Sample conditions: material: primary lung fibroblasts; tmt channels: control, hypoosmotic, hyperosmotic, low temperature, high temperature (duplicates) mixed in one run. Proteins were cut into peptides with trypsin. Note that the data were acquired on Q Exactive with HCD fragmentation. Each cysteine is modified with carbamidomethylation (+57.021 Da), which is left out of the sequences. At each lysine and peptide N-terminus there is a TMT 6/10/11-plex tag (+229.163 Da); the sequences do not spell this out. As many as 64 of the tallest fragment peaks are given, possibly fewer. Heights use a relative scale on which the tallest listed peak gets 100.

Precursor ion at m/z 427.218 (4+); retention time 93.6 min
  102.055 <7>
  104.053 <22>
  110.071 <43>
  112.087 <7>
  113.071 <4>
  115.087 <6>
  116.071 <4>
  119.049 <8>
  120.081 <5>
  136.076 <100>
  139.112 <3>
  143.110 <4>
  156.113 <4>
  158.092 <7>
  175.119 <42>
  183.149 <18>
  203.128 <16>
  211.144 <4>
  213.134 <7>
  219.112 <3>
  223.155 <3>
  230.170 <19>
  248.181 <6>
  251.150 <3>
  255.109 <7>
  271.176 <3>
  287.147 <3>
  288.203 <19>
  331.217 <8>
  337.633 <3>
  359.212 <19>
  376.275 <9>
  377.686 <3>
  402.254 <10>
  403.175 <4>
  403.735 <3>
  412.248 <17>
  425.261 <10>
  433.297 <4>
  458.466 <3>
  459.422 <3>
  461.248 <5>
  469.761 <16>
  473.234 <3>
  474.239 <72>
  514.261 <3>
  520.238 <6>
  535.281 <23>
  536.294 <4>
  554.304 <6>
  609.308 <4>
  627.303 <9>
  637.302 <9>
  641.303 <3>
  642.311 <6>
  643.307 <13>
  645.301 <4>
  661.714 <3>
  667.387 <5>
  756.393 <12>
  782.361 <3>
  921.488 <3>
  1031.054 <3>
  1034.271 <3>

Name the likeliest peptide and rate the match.
EDYMDRLEHLR [0.99]

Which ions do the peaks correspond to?
imm. Y 136.076 | b2 474.239 | imm. H 110.071 | y1 175.119 | y8^2+ 535.281 | imm. M 104.053 | b1 359.212 | tag ion 230.170 | y2 288.203 | y6^2+ 412.248 | y7^2+ 469.761 | y3 425.261 | b3 637.302 | a1 331.217 | y1-NH3 158.092 | imm. E 102.055 | imm. R-NH3 112.087 | y3^2+ 213.134 | b6^2+ 520.238 | y4 554.304 | y5 667.387 | y7-NH3^2+ 461.248 | internal MDR 403.175 | y4-H2O 536.294 | a3 609.308 | y2-NH3 271.176 | internal HL 251.150 | b8^2+ 641.303 | internal DRLE 514.261 | y6-NH3^2+ 403.735 | internal HL-CO 223.155 | y7-NH3 921.488

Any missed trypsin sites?
The number of missed sites is 1: after R6.

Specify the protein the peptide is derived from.
mRNA (2'-O-methyladenosine-N(6)-)-methyltransferase (Pcif1, P59114), residues 331 to 341.

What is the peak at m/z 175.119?
Identity of m/z 175.119: y1 - the last residue (R), charge 1+.

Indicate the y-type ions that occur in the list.
y1, y2, y3, y4, y5, y6, y7 and y8.